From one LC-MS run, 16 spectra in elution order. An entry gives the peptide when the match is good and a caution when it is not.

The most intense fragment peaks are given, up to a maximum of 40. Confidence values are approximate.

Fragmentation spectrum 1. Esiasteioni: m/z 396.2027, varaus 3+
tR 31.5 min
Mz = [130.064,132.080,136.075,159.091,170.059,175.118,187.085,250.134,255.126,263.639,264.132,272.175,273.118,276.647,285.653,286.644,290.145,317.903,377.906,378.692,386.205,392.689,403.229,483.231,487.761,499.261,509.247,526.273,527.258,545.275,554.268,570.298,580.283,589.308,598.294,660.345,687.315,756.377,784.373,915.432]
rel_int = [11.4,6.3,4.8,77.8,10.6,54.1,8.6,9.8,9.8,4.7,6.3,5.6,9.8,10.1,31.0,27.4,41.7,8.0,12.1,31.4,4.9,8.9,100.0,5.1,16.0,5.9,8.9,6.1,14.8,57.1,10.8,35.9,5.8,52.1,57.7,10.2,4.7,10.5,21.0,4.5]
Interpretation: PDRGTAWIDR (almost certain, 99%)
Fragment assignments:
175.118: y1
290.145: y2
403.229: y3
589.308: y4
660.345: y5
487.761: y8^2
545.275: y9^2
527.258: b5
264.132: b5^2
598.294: b6
784.373: b7
392.689: b7^2
273.118: y2-NH3
386.205: y3-NH3
286.644: y4-NH3^2
509.247: b5-H2O
255.126: b5-H2O^2
580.283: b6-H2O
499.261: a5
570.298: a6
756.377: a7
159.091: imm(W)

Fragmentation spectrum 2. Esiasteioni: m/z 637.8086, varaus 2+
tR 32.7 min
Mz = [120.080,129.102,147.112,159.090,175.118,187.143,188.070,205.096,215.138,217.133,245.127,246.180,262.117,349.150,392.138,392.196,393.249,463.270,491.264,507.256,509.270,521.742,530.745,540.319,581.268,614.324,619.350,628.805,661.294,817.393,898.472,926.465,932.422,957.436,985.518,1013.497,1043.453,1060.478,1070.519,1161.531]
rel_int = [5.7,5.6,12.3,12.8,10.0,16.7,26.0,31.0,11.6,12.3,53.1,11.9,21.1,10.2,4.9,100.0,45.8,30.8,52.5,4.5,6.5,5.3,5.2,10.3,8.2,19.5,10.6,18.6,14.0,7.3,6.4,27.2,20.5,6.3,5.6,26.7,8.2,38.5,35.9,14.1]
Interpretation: LTQDRPSQSGW (almost certain, 99%)
Fragment assignments:
205.096: y1
262.117: y2
349.150: y3
661.294: y6
817.393: y7
932.422: y8
1060.478: y9
530.745: y9^2
1161.531: y10
581.268: y10^2
215.138: b2
614.324: b5
926.465: b8
1013.497: b9
507.256: b9^2
1070.519: b10
1043.453: y9-NH3
521.742: y9-H2O^2
187.143: a2
898.472: a8
628.805: prec-H2O^2
159.090: imm(W)

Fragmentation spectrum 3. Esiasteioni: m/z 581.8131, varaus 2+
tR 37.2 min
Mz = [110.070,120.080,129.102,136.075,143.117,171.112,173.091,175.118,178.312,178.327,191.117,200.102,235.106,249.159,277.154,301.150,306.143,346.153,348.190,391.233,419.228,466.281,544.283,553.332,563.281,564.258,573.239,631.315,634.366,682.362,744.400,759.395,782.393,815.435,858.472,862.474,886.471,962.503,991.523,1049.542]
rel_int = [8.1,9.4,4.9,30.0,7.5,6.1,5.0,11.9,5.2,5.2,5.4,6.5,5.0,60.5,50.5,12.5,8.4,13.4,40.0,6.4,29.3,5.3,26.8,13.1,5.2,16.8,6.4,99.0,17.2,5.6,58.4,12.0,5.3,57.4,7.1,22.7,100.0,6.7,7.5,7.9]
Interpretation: LYAAISSRPGQ (almost certain, 99%)
Fragment assignments:
301.150: y3
544.283: y5
631.315: y6
744.400: y7
815.435: y8
886.471: y9
1049.542: y10
277.154: b2
348.190: b3
419.228: b4
862.474: b8
249.159: a2
391.233: a4
235.106: internal-YA
306.143: internal-YAA
136.075: imm(Y)

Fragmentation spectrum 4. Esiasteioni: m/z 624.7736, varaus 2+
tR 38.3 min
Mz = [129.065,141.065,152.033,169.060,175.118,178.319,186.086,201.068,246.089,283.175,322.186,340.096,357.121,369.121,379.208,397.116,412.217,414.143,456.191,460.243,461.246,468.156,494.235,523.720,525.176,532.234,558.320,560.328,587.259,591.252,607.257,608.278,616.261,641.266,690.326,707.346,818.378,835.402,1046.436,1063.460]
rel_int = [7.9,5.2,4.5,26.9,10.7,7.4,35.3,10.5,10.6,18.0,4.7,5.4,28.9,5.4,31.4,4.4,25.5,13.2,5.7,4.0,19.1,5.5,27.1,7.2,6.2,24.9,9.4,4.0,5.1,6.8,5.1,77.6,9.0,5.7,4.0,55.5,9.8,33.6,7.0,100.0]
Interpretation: GQC(+125.05)QVNN(+0.98)GFR (almost certain, 99%)
Fragment assignments:
175.118: y1
322.186: y2
379.208: y3
494.235: y4
608.278: y5
707.346: y6
835.402: y7
1063.460: y8
532.234: y8^2
186.086: b2
414.143: b3
641.266: b5
591.252: y5-NH3
818.378: y7-NH3
1046.436: y8-NH3
523.720: y8-NH3^2
169.060: b2-NH3
397.116: b3-NH3
525.176: b4-NH3
616.261: prec-NH3^2
357.121: internal-QC(+125.05)
456.191: internal-C(+125.05)QV

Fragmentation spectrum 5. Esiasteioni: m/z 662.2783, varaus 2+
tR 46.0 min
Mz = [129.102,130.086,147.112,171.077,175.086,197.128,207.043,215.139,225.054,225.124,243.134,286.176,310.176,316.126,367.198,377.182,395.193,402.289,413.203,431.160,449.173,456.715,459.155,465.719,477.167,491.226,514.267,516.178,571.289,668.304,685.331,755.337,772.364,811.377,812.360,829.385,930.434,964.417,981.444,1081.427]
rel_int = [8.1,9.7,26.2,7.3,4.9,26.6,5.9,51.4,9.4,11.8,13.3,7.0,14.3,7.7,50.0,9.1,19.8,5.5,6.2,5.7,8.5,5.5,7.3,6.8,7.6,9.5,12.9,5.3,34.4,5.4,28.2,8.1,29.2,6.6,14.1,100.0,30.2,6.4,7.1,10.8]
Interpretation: ELC(+47.98)TGSNGFGYK (highly likely, 90%)
Fragment assignments:
147.112: y1
310.176: y2
367.198: y3
514.267: y4
571.289: y5
685.331: y6
772.364: y7
829.385: y8
930.434: y9
465.719: y9^2
1081.427: y10
243.134: b2
129.102: y1-H2O
130.086: y1-NH3
668.304: y6-NH3
755.337: y7-NH3
811.377: y8-H2O
812.360: y8-NH3
456.715: y9-H2O^2
225.124: b2-H2O
477.167: b4-H2O
215.139: a2
316.126: internal-GSNG

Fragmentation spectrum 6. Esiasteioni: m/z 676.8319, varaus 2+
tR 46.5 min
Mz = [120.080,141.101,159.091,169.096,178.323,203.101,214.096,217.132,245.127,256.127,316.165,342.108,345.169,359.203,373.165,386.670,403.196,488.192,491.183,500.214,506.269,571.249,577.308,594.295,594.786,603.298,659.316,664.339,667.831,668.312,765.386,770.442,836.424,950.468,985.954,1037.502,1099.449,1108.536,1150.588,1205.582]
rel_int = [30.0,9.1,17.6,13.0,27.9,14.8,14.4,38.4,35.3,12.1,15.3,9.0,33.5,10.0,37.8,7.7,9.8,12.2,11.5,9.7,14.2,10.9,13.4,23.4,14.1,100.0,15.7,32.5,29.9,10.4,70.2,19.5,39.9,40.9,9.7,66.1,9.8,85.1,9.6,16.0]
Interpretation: FPASNATSAFRPS (almost certain, 99%)
Fragment assignments:
203.101: y2
359.203: y3
506.269: y4
577.308: y5
664.339: y6
765.386: y7
836.424: y8
950.468: y9
1037.502: y10
1108.536: y11
1205.582: y12
603.298: y12^2
245.127: b2
316.165: b3
403.196: b4
594.295: y12-H2O^2
594.786: y12-NH3^2
500.214: b5-NH3
571.249: b6-NH3
217.132: a2
667.831: prec-H2O^2
668.312: prec-NH3^2
141.101: internal-PA-CO
169.096: internal-PA
256.127: internal-PAS
120.080: imm(F)

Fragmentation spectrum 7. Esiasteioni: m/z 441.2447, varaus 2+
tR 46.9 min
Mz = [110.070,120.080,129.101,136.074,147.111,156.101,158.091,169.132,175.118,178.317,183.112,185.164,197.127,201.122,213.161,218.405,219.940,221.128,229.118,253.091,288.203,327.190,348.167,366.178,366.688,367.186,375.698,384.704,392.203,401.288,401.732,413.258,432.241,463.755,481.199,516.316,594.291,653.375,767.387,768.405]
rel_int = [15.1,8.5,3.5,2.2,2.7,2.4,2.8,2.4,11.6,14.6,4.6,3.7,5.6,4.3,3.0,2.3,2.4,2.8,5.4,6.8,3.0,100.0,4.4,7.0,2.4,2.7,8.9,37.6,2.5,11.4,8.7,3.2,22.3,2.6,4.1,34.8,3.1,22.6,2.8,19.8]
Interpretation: LDHDLLR (almost certain, 99%)
Fragment assignments:
175.118: y1
288.203: y2
401.288: y3
516.316: y4
653.375: y5
327.190: y5^2
768.405: y6
384.704: y6^2
229.118: b2
366.178: b3
481.199: b4
594.291: b5
158.091: y1-NH3
375.698: y6-H2O^2
348.167: b3-H2O
201.122: a2
432.241: prec-H2O^2
253.091: internal-DH
110.070: imm(H)

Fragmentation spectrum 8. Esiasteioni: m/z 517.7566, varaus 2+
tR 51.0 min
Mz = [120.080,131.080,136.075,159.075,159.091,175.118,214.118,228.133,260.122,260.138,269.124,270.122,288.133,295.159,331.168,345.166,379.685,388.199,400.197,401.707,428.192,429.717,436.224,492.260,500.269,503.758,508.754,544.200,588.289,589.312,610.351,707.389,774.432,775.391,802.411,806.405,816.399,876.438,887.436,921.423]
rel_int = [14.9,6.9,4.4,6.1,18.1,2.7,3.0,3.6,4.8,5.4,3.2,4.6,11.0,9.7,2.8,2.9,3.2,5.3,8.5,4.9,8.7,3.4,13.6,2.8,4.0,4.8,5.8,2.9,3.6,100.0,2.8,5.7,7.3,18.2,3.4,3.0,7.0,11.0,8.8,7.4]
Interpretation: SATWPMSVR (almost certain, 99%)
Fragment assignments:
175.118: y1
492.260: y4
589.312: y5
295.159: y5^2
775.391: y6
388.199: y6^2
876.438: y7
159.075: b2
260.122: b3
379.685: y6-NH3^2
429.717: y7-H2O^2
428.192: b4-H2O
131.080: a2
508.754: prec-H2O^2
260.138: internal-TW-CO
270.122: internal-TW-H2O
288.133: internal-TW
159.091: imm(W)

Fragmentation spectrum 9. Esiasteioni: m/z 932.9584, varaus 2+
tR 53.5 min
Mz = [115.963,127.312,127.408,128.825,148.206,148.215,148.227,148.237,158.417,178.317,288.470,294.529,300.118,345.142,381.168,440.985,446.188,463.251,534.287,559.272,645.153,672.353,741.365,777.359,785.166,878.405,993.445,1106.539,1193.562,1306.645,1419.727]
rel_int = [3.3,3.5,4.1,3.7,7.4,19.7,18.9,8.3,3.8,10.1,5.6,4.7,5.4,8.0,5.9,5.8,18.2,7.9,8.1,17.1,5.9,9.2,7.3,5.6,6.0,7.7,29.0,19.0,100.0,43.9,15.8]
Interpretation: TSEQLISLDTQN(+0.98)ATTNK (more likely than not, 75%) / TSEQLISLDTQ(+0.98)NATTNK (less likely, 20%)
Fragment assignments (best match):
463.251: y4
534.287: y5
993.445: y9
1106.539: y10
1193.562: y11
1306.645: y12
1419.727: y13
446.188: b4
559.272: b5
672.353: b6
300.118: b3-H2O
345.142: internal-SEQ

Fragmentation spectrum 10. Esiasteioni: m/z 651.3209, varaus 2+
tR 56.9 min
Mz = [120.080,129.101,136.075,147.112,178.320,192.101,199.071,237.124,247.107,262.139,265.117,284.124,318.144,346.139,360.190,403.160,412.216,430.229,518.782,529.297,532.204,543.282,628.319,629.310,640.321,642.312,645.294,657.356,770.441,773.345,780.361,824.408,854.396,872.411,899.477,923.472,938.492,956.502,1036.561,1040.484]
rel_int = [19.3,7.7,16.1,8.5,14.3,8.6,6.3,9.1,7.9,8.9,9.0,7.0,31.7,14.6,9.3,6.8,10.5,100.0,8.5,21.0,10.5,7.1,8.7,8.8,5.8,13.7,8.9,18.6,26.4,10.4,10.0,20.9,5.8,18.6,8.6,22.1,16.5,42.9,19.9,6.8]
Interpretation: DT(-18.01)FGELQVPADK (about even, 45%) / D(-18.01)TFGELQVPADK (less likely, 35%) / none of these (less likely, 20%)
Fragment assignments (best match):
147.112: y1
262.139: y2
430.229: y4
529.297: y5
657.356: y6
770.441: y7
899.477: y8
956.502: y9
199.071: b2
346.139: b3
403.160: b4
532.204: b5
645.294: b6
773.345: b7
872.411: b8
129.101: y1-H2O
412.216: y4-H2O
938.492: y9-H2O
543.282: y10-H2O^2
854.396: b8-H2O
318.144: a3
642.312: prec-H2O^2
284.124: internal-PAD
120.080: imm(F)

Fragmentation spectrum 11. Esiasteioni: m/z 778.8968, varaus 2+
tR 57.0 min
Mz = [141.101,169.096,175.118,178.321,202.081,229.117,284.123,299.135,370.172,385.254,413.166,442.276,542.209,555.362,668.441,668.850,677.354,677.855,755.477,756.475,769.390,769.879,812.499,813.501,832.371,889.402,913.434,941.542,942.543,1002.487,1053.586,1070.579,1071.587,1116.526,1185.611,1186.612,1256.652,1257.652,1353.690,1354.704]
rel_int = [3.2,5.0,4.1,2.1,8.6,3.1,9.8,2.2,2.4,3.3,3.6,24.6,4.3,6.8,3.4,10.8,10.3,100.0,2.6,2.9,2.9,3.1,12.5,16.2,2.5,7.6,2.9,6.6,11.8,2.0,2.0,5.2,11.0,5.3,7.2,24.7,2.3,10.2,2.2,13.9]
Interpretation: SNPADEEGSLIGPIR as its M+2 isotope (almost certain, 99%)
Fragment assignments:
175.118: y1
385.254: y3
442.276: y4
555.362: y5
668.441: y6
755.477: y7
812.499: y8
941.542: y9
1070.579: y10
1185.611: y11
1256.652: y12
1353.690: y13
677.354: y13^2
202.081: b2
299.135: b3
370.172: b4
284.123: internal-PAD
413.166: internal-PADE
542.209: internal-PADEE
677.855: y13^2 iso1
756.475: y7 iso1
813.501: y8 iso1
942.543: y9 iso1
1071.587: y10 iso1
1186.612: y11 iso1
1257.652: y12 iso1
1354.704: y13 iso1

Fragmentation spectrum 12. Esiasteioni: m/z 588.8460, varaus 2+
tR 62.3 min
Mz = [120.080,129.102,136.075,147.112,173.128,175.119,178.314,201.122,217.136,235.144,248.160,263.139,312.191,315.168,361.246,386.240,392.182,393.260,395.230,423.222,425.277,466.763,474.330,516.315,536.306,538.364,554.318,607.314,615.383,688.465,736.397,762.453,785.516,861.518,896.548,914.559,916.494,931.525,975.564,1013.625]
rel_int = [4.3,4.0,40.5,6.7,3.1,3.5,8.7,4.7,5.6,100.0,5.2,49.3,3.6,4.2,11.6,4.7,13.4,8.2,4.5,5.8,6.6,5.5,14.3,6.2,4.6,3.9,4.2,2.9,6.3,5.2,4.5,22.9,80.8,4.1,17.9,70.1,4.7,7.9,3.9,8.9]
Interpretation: YVEPTIILTK (almost certain, 99%)
Fragment assignments:
147.112: y1
248.160: y2
361.246: y3
474.330: y4
688.465: y6
785.516: y7
393.260: y7^2
914.559: y8
1013.625: y9
263.139: b2
392.182: b3
129.102: y1-H2O
896.548: y8-H2O
235.144: a2
312.191: internal-PTI
425.277: internal-PTII
538.364: internal-PTIIL
136.075: imm(Y)

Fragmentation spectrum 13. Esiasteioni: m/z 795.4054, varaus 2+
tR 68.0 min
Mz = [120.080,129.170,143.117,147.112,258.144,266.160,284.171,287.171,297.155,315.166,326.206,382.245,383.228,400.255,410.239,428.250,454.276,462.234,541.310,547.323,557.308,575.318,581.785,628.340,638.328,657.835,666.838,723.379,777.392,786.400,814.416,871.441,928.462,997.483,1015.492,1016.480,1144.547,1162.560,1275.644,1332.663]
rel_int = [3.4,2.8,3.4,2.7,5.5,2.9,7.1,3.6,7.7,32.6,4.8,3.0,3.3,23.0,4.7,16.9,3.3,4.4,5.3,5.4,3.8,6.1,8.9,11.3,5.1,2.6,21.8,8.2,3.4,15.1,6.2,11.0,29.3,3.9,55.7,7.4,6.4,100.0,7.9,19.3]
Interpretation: SGIGIFSGGWSSGLHK (almost certain, 99%)
Fragment assignments:
147.112: y1
284.171: y2
454.276: y4
541.310: y5
628.340: y6
814.416: y7
871.441: y8
928.462: y9
1015.492: y10
1162.560: y11
581.785: y11^2
1275.644: y12
638.328: y12^2
1332.663: y13
666.838: y13^2
723.379: y14^2
258.144: b3
315.166: b4
428.250: b5
575.318: b6
266.160: y2-H2O
997.483: y10-H2O
1144.547: y11-H2O
657.835: y13-H2O^2
297.155: b4-H2O
410.239: b5-H2O
557.308: b6-H2O
287.171: a4
400.255: a5
547.323: a6
786.400: prec-H2O^2
120.080: imm(F)

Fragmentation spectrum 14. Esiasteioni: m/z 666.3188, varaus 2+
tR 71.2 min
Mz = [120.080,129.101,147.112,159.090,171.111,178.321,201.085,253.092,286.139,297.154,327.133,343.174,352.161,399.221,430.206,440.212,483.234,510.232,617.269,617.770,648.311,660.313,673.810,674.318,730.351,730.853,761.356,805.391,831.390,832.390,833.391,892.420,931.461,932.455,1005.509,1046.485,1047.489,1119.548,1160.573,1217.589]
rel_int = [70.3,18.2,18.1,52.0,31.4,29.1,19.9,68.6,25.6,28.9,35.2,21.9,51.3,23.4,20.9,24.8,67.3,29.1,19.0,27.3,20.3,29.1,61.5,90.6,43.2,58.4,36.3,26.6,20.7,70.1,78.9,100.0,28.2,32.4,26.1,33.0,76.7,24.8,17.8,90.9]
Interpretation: DPNLSMSC(+125.05)IVK (almost certain, 99%)
Fragment assignments:
147.112: y1
805.391: y6
892.420: y7
1005.509: y8
1119.548: y9
327.133: b3
440.212: b4
129.101: y1-H2O

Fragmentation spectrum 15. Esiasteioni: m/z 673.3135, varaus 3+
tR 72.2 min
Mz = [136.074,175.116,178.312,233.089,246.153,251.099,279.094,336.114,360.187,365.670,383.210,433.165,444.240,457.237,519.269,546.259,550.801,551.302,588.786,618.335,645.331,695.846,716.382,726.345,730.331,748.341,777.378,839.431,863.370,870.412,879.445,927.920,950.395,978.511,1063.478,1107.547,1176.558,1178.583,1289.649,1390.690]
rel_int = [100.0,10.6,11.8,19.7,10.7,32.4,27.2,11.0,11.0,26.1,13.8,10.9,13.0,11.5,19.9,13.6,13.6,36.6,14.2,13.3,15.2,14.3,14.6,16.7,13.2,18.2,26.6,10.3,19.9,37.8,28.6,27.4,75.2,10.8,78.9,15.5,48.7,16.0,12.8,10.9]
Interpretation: YDGEYTIILSDW(+15.99)YHAR (more likely than not, 70%) / none of these (less likely, 30%)
Fragment assignments:
175.116: y1
246.153: y2
383.210: y3
748.341: y5
863.370: y6
950.395: y7
1063.478: y8
1176.558: y9
588.786: y9^2
1289.649: y10
645.331: y10^2
1390.690: y11
695.846: y11^2
777.378: y12^2
870.412: y14^2
927.920: y15^2
279.094: b2
336.114: b3
251.099: a2
136.074: imm(Y)

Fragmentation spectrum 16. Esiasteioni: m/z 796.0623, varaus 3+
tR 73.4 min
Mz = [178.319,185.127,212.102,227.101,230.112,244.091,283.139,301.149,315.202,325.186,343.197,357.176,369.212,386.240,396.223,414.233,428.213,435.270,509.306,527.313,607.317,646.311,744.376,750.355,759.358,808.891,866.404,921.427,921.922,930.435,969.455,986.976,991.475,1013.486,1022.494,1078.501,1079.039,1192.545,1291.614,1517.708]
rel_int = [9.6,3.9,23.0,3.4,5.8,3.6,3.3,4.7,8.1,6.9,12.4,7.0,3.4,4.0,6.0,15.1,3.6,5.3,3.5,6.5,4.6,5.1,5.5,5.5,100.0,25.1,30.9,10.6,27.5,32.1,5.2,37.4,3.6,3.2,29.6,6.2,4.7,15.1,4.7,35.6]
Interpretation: ASALALQDVPEVNSGW(+3.99)HGDFIR (highly likely, 90%)
Fragment assignments:
435.270: y3
607.317: y5
744.376: y6
991.475: y8
1078.501: y9
1192.545: y10
1291.614: y11
646.311: y11^2
1517.708: y13
759.358: y13^2
808.891: y14^2
866.404: y15^2
930.435: y16^2
986.976: y17^2
1022.494: y18^2
1079.039: y19^2
230.112: b3
343.197: b4
414.233: b5
527.313: b6
750.355: y13-H2O^2
921.427: y16-H2O^2
921.922: y16-NH3^2
1013.486: y18-H2O^2
212.102: b3-H2O
325.186: b4-H2O
396.223: b5-H2O
509.306: b6-H2O
315.202: a4
386.240: a5
185.127: internal-AL
227.101: internal-PE
244.091: internal-QD
283.139: internal-VNS-H2O
301.149: internal-VNS
357.176: internal-LQD
428.213: internal-ALQD

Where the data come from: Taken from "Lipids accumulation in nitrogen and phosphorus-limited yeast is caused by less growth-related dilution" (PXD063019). Species in the dataset: Yarrowia lipolytica and Rhodotorula toruloides. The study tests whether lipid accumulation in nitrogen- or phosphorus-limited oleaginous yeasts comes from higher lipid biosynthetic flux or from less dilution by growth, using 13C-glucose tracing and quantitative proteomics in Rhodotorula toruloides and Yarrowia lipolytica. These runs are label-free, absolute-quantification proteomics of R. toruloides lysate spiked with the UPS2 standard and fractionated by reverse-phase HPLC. Proteins were digested with trypsin. Ion dissociation was performed by HCD.